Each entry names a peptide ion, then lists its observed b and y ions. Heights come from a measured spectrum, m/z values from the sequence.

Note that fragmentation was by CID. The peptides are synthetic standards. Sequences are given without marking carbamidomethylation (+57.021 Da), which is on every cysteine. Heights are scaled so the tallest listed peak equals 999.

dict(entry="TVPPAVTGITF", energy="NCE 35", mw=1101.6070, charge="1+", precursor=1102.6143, mzs=[466.266,565.334,723.404,805.445,836.488,902.498,937.535], intensities=[20,20,10,10,130,999,160], ann=["b5","b6","b8","y8","b9","y9","b10"])

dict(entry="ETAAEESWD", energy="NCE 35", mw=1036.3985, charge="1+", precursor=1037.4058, mzs=[407.156,502.214,536.199,631.257,665.241,718.289,736.278,807.316,904.368,908.363], intensities=[12,110,73,207,49,378,195,110,999,24], ann=["y3","b5","y4","b6","y5","b7","y6","y7","b8","y8"])

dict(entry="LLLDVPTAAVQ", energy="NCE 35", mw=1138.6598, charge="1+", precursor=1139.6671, mzs=[554.355,586.320,651.408,685.388,752.455,800.415,823.492,894.529,913.499,993.598], intensities=[50,609,20,70,40,10,370,809,50,999], ann=["b5","y6","b6","y7","b7","y8","b8","b9","y9","b10"])

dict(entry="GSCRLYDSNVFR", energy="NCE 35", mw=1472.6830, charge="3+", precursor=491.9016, mzs=[175.119,311.669,322.187,369.174,421.256,426.687,450.714,461.193,470.203,527.225,535.299,574.277,576.759,585.307,622.331,665.322,708.838,737.358], intensities=[91,91,818,454,545,454,91,363,454,182,908,182,545,182,363,999,182,818], ann=["y1","y5^2","y2","b6^2","y3","b7^2","y7^2","b4","b8^2","b9^2","y4","b5","b10^2","y9^2","y5","y10^2","y11^2","y6"])

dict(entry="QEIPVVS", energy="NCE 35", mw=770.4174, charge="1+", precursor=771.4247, mzs=[258.108,371.193,401.239,514.324,567.314,666.382], intensities=[10,160,829,110,130,999], ann=["b2","b3","y4","y5","b5","b6"])

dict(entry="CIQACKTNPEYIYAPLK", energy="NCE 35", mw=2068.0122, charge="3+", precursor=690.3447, mzs=[214.647,260.197,274.122,296.179,352.721,357.250,381.175,402.181,428.287,431.699,434.252,473.218,488.721,498.774,537.247,547.300,591.350,601.768,604.322,633.248,654.845,683.300,704.434,718.893,739.842,761.343,798.908,821.374,834.427,856.892,862.391,867.497,898.456,905.419,954.998,961.961,976.434,996.540,1073.487,1093.593,1202.529,1207.636], intensities=[10,20,90,20,10,130,60,120,160,80,50,170,140,80,50,999,370,170,170,519,210,60,210,130,220,120,240,70,350,70,60,370,529,150,20,110,380,80,10,430,20,10], ann=["y4^2","y2","b2","y5^2","y6^2","y3","b6^2","b3","y4","b7^2","y7^2","b4","b8^2","y8^2","b9^2","y9^2","y5","b10^2","y10^2","b5","y11^2","b11^2","y6","y12^2","b12^2","b6","y13^2","b13^2","y14^2","b14^2","b7","y7","y15^2","b15^2","y16^2","b16^2","b8","y8","b9","y9","b10","y10"])

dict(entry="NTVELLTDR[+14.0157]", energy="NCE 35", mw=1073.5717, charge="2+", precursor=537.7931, mzs=[189.135,216.098,304.162,315.166,316.192,405.209,430.248,444.209,480.772,518.293,557.293,631.377,670.377,760.420,771.425,859.488,886.452], intensities=[40,270,160,210,20,490,100,190,90,420,150,340,220,999,100,659,20], ann=["y1","b2","y2","b3","y5^2","y3","y7^2","b4","y8^2","y4","b5","y5","b6","y6","b7","y7","b8"])